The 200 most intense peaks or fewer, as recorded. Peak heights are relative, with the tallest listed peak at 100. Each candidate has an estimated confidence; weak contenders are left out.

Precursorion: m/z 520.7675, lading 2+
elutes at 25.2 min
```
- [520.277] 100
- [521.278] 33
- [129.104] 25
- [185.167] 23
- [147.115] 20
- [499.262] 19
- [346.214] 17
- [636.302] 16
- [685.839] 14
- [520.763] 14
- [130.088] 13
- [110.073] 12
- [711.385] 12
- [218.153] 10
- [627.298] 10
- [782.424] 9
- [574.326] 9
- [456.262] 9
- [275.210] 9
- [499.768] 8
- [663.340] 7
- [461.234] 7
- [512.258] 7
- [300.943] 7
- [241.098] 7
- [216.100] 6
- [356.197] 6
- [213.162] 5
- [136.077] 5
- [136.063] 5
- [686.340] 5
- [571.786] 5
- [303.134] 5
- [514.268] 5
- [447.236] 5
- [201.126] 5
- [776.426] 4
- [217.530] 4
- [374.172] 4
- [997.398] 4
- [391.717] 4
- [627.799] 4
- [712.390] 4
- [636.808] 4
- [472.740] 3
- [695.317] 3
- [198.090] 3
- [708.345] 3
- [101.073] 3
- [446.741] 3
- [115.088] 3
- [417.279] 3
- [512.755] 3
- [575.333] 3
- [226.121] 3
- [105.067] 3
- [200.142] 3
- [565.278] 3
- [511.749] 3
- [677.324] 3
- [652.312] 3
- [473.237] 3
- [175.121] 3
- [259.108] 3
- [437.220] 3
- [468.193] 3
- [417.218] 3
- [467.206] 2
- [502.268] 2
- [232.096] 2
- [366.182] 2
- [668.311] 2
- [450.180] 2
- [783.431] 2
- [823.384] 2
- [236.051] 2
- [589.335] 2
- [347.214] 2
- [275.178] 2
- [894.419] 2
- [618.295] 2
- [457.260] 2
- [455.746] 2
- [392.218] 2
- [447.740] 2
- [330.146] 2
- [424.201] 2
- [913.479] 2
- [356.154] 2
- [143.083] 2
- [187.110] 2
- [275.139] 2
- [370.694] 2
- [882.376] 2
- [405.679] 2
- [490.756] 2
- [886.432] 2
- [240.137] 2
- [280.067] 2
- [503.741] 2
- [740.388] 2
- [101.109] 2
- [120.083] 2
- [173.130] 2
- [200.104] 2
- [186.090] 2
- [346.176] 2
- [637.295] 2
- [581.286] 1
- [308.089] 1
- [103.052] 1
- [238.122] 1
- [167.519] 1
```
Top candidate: [Carbamyl]-SQAHLDAGAK
Conf.: fairly confident, 90%
Modified residues: carbamylation on the N-terminus
Molecular formula: C42H69N15O16
Monoisotopic mass: 1039.5047 Da
Mass error: +15.1 ppm
Backbone bonds with an ion: 8 of 9
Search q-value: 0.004
Measured neutral mass: 1039.520 Da
Annotated peaks:
ion	m/z
y1 +K	147.115
y2 +A	218.153
y3 +G	275.178
y4 +A	346.214
y6 +LD	574.326
y7 +H	711.385
y7^2	356.197
y8 +A	782.424
y8^2	391.717
y9^2 +Q	455.746
b2 +[Carbamyl]-SQ	259.108
b3 +A	330.146
b4 +H	467.206
b6 +LD	695.317
b8 +AG	823.384
b9 +A	894.419
y1-H2O	129.104
y1-NH3	130.088
y2-H2O	200.142
y2-NH3	201.126
y9-H2O^2	446.741
y9-NH3^2	447.236
b2-H2O	241.098
b4-NH3	450.180
a1	103.052
precursor-NH3^2	512.258
precursor^2	520.763
int AGA	200.104
int HLD	366.182
int AHLD	437.220
immonium Q	101.073
immonium K	101.109
immonium H	110.073
y4+i	347.214
y8^2+i	392.218
y9-NH3^2+i	447.740
precursor-NH3^2+i	512.755
y6+i	575.333
y7+i	712.390
y8+i	783.431

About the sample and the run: Sample conditions: material: bacterial cells; medium: meat simulation medium; time: exponential growth phase. For digestion, trypsin was used. For these measurements the instrument was Q Exactive HF-X and fragmentation was done by HCD.